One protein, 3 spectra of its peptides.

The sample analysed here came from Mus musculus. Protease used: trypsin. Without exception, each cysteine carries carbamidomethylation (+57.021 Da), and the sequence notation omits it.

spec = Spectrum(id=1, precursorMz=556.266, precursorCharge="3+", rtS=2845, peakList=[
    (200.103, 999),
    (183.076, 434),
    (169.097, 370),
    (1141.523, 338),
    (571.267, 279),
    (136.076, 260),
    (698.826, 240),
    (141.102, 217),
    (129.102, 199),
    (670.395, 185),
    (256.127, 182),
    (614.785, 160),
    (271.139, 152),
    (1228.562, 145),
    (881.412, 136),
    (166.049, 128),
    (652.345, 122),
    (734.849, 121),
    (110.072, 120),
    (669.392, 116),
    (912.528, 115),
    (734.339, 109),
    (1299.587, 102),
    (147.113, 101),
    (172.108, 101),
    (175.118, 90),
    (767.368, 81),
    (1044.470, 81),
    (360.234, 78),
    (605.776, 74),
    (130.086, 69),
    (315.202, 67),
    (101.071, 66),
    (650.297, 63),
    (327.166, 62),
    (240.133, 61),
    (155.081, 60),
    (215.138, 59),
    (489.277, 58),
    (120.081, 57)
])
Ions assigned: [(147.113, "y(1)+"), (360.234, "y(3)+"), (489.277, "y(4)+"), (652.345, "y(5)+"), (767.368, "y(6)+"), (881.412, "y(7)+"), (1044.470, "y(8)+"), (1141.523, "y(9)+"), (571.267, "y(9)++"), (1228.562, "y(10)+"), (614.785, "y(10)++"), (1299.587, "y(11)+"), (650.297, "y(11)++"), (698.826, "y(12)++"), (734.339, "y(13)++"), (200.103, "b(2)+"), (271.139, "b(3)+"), (129.102, "y(1)-H2O+"), (130.086, "y(1)-NH3+"), (605.776, "y(10)-H2O++"), (183.076, "b(2)-NH3+"), (172.108, "a(2)+"), (141.102, "AP-CO internal"), (169.097, "AP internal"), (240.133, "APA internal"), (256.127, "PAS internal"), (327.166, "APAS internal"), (101.071, "immonium Q"), (136.076, "immonium Y")]
Assignment: AQAPASPYNDYEGRK
How sure: 99%

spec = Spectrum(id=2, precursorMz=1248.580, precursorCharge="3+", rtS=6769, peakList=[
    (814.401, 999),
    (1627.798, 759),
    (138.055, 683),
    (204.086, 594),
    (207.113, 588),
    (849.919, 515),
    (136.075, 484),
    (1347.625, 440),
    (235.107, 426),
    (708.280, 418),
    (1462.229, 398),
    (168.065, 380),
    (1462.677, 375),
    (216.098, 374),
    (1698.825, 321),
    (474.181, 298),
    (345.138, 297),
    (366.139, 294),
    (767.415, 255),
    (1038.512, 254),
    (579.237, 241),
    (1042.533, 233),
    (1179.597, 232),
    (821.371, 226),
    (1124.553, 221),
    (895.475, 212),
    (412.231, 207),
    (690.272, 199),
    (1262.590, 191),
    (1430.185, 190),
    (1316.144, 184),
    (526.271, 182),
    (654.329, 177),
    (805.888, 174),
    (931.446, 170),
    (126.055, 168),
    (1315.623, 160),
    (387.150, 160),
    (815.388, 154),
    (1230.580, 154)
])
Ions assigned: [(412.231, "y(3)+"), (526.271, "y(4)+"), (654.329, "y(5)+"), (767.415, "y(6)+"), (895.475, "y(7)+"), (1042.533, "y(8)+"), (1179.597, "y(9)+"), (1627.798, "y(13)+"), (814.401, "y(13)++"), (1698.825, "y(14)+"), (849.919, "y(14)++"), (931.446, "y(15)++"), (1038.512, "y(17)++"), (1124.553, "y(19)++"), (1262.590, "y(21)++"), (1347.625, "y(23)++"), (235.107, "b(2)+"), (579.237, "b(5)+"), (708.280, "b(6)+"), (821.371, "b(7)+"), (805.888, "y(13)-NH3++"), (1230.580, "y(21)-CH4SO++"), (1315.623, "y(23)-CH4SO++"), (690.272, "b(6)-H2O+"), (207.113, "a(2)+"), (216.098, "SQ internal"), (345.138, "SQE internal"), (387.150, "QEE internal"), (474.181, "SQEE internal"), (136.075, "immonium Y")]
Assignment: AYSQEEITQGLEM(ox)GDTLYAPYSTHFQLQNHQK
How sure: 99%

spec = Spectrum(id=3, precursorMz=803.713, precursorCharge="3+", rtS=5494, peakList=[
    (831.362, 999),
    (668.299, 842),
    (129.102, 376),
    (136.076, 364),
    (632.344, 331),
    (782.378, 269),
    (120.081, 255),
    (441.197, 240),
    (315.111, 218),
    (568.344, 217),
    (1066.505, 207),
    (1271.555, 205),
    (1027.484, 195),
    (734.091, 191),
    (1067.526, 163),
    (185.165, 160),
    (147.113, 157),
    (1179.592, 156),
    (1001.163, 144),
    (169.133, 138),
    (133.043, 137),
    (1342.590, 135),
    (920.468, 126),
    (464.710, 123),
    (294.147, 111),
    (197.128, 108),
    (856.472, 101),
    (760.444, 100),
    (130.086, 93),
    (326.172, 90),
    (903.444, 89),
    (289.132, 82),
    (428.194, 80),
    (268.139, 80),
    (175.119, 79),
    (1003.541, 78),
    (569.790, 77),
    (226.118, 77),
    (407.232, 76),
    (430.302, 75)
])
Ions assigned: [(147.113, "y(1)+"), (294.147, "y(2)+"), (407.232, "y(3)+"), (632.344, "y(5)+"), (760.444, "y(6)+"), (920.468, "y(7)+"), (569.790, "y(9)++"), (268.139, "b(2)+"), (668.299, "b(6)+"), (831.362, "b(7)+"), (464.710, "b(8)++"), (1027.484, "b(9)+"), (1271.555, "b(11)+"), (1342.590, "b(12)+"), (129.102, "y(1)-H2O+"), (130.086, "y(1)-NH3+"), (568.344, "y(5)-CH4SO+"), (856.472, "y(7)-CH4SO+"), (903.444, "y(7)-NH3+"), (1003.541, "y(8)-CH4SO+"), (782.378, "prec-CH4SO+++"), (169.133, "PV-CO internal"), (197.128, "PV internal"), (226.118, "PQ internal"), (289.132, "CK internal"), (326.172, "PVE internal"), (441.197, "PVED internal"), (120.081, "immonium F"), (133.043, "immonium C(cam)"), (136.076, "immonium Y")]
Assignment: (pyro)-QRSPTDYPVEDAFCKPQLM(ox)K
How sure: 99%

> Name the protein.
Retinoic acid-induced protein 3 (Gprc5a, Q8BHL4).

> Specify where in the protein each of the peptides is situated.
QRSPTDYPVEDAFCKPQLMK (273-292), AYSQEEITQGLEMGDTLYAPYSTHFQLQNHQK (301-332), AQAPASPYNDYEGRK (339-353).

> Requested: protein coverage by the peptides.
Out of 356 residues, 67; that is 19%.